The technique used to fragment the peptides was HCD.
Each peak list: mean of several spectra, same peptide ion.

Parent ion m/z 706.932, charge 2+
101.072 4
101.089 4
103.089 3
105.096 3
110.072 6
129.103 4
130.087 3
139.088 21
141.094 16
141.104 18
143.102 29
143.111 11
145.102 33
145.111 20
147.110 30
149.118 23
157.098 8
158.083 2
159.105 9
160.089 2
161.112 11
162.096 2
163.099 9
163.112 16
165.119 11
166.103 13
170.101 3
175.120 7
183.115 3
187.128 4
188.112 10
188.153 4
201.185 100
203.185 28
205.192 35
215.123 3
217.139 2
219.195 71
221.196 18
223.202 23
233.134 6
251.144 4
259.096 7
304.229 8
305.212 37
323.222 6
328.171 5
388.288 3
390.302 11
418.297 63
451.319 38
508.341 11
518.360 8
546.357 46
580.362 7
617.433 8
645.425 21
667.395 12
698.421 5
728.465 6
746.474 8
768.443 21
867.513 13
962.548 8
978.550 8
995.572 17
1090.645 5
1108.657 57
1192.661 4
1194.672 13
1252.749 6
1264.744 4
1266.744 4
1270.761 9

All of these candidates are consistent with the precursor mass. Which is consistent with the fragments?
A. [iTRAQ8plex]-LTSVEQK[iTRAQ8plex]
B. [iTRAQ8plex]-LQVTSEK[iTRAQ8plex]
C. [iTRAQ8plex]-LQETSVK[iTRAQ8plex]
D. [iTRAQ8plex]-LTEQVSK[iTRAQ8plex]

B
The number of matched b and y ions is 4 for A, 11 for B, 6 for C and 4 for D.

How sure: near certain
Peak labels: {"imm. Q": 101.07, "intact tag": 305.21, "a1+": 390.30, "b1+": 418.30, "y1+": 451.32, "a2+": 518.36, "b2+": 546.36, "y2+": 580.36, "a3+": 617.43, "b3+": 645.43, "y3+": 667.40, "p-NH3++": 698.42, "b4-H2O+": 728.47, "b4+": 746.47, "y4+": 768.44, "y5+": 867.51, "b6+": 962.55, "y6-NH3+": 978.55, "y6+": 995.57}